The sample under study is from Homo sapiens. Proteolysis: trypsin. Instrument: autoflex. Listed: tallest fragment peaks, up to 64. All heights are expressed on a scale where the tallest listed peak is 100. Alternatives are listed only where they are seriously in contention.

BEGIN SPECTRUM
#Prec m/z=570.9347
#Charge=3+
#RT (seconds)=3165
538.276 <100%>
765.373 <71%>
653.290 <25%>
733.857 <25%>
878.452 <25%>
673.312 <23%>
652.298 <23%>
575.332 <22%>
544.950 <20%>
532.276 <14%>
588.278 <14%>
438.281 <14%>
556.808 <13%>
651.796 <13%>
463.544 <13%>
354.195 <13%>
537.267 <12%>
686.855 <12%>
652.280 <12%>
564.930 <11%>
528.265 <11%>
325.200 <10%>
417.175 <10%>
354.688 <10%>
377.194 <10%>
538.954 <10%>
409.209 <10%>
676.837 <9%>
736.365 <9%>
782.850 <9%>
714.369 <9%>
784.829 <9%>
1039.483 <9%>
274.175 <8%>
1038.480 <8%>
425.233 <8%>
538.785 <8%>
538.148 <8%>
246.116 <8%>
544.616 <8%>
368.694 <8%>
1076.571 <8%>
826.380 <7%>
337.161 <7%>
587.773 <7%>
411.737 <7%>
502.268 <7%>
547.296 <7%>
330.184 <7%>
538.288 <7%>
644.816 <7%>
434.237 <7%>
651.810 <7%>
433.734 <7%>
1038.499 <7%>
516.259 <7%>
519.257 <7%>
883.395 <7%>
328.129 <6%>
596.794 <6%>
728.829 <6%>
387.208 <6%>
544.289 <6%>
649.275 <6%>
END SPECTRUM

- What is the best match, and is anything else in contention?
  RVS(ph)LHC(cam)LLDQFDK
Confidence: 99%
Also possible: none found

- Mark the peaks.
  409.209 (y3), 537.267 (y4), 652.298 (y5), 765.373 (y6), 878.452 (y7), 1038.499 (y8), 588.278 (y9^2), 644.816 (y10^2), 673.312 (b5), 337.161 (b5^2), 417.175 (b6^2), 587.773 (b9^2), 651.810 (b10^2), 782.850 (b12^2), 519.257 (y4-H2O), 325.200 (b3-H3PO4), 438.281 (b4-H3PO4), 575.332 (b5-H3PO4), 1076.571 (b9-H3PO4), 538.785 (b9-H3PO4^2), 733.857 (b12-H3PO4^2), 538.276 (precursor-H3PO4^3), 564.930 (precursor-H2O^3)

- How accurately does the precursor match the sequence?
  Referenced to the computed m/z of 570.9393, the error is -8.0 ppm.

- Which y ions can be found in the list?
  y3, y4, y5, y6, y7, y8, y9 and y10.